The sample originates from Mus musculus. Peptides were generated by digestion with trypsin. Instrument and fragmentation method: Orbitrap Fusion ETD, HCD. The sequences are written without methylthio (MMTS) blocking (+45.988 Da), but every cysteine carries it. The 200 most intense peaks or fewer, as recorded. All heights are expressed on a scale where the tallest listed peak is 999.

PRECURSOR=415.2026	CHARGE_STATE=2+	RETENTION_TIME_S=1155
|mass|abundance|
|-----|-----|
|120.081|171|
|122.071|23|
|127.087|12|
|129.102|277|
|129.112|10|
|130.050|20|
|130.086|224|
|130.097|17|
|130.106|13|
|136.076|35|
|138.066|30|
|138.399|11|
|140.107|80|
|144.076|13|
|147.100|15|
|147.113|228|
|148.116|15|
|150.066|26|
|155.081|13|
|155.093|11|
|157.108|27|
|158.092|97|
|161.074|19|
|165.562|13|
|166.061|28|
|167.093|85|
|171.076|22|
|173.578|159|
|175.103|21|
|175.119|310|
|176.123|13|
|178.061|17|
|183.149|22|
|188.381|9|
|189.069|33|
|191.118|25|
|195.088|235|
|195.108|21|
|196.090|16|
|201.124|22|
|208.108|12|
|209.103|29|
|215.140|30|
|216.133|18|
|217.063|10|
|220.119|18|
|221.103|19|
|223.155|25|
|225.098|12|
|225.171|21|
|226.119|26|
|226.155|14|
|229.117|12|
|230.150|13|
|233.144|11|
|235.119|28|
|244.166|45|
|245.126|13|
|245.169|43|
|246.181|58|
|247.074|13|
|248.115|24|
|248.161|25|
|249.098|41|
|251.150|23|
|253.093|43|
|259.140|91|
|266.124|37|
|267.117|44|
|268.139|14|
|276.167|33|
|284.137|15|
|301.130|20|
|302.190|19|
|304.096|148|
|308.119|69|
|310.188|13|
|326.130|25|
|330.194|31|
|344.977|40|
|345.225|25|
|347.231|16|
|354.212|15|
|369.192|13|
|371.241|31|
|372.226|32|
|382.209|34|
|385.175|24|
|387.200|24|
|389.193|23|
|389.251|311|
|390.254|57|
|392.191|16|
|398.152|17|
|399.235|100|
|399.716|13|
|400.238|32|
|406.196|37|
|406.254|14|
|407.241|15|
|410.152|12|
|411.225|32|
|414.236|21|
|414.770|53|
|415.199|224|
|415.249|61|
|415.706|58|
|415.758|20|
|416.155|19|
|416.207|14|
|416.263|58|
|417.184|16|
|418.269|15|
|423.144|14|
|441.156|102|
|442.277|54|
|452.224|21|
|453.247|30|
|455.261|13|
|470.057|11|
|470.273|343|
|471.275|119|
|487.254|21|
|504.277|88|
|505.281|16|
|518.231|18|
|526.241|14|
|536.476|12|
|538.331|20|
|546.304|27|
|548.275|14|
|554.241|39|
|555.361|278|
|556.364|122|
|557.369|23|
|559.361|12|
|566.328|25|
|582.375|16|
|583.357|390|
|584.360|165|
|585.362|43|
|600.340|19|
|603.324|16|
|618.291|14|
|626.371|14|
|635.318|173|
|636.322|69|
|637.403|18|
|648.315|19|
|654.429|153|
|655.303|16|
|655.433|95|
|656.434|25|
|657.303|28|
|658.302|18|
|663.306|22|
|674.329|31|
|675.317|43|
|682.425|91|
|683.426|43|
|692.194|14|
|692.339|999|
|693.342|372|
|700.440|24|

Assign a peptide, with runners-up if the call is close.
1) HGMDLTR	99%

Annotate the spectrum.
175.12: y1, 276.17: y2, 389.25: y3, 504.28: y4, 635.32: y5, 692.34: y6, 195.09: b2, 326.13: b3, 441.16: b4, 554.24: b5, 157.11: y1-H2O, 158.09: y1-NH3, 259.14: y2-NH3, 371.24: y3-H2O, 372.23: y3-NH3, 487.25: y4-NH3, 618.29: y5-NH3, 674.33: y6-H2O, 675.32: y6-NH3, 308.12: b3-H2O, 423.14: b4-H2O, 167.09: a2, 526.24: a5, 406.20: precursor-H2O^2+, 304.10: internal GMD, 417.18: internal GMDL, 129.11: imm. R, 176.12: y1 isotope, 196.09: b2 isotope, 390.25: y3 isotope, 505.28: y4 isotope, 636.32: y5 isotope, 693.34: y6 isotope